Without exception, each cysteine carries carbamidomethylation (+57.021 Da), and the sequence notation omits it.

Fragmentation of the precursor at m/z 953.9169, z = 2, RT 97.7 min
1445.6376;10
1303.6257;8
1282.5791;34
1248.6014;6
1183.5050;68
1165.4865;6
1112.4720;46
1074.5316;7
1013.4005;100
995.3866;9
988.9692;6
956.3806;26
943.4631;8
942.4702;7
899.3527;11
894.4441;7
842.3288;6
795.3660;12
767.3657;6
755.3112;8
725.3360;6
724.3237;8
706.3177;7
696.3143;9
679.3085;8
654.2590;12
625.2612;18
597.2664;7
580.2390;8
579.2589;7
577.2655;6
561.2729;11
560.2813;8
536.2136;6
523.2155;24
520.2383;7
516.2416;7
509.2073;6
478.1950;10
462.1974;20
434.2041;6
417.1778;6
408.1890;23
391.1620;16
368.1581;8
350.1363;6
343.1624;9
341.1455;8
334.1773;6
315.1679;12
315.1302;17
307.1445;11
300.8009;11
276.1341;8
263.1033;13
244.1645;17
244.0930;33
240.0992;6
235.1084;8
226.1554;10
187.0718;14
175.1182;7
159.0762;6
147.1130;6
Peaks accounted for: 147.1130 is y1+, 159.0762 is internal DA-CO, 187.0718 is internal DA, 235.1084 is internal AY, 263.1033 is internal FD, 276.1341 is b3+, 307.1445 is y2+, 334.1773 is internal AYV, 350.1363 is internal DAY, 391.1620 is b4+, 408.1890 is y3+, 434.2041 is a5+, 462.1974 is b5+, 523.2155 is y4+, 597.2664 is a6+, 625.2612 is b6+, 654.2590 is y5+, 706.3177 is b7-H2O+, 724.3237 is b7+, 755.3112 is y6+, 795.3660 is b8+, 842.3288 is y7+, 894.4441 is b9+, 899.3527 is y8+, 956.3806 is y9+, 995.3866 is y10-H2O+, 1013.4005 is y10+, 1112.4720 is y11+, 1165.4865 is y12-H2O+, 1183.5050 is y12+, 1282.5791 is y13+, 1445.6376 is y14+
Matches:
1) GAFDAYVAVGGGSTMDTCK - 99%
Mods: only the fixed ones
Formula: C80H123N21O29S2
Precursor mass error: -2.3 ppm
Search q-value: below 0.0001
Observed mass: 1905.819 Da
Residues whose order the peaks leave open: G1-F3

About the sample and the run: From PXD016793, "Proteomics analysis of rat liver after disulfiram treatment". Species sampled: Rattus norvegicus. Sample conditions: strain: Sprague-Dawley; material: liver; treatment: none (standard diet alone); dose: 0 mg/kg body weight; medium: standard diet; time: 12 weeks. The protease here was trypsin. Acquired on Q Exactive with HCD.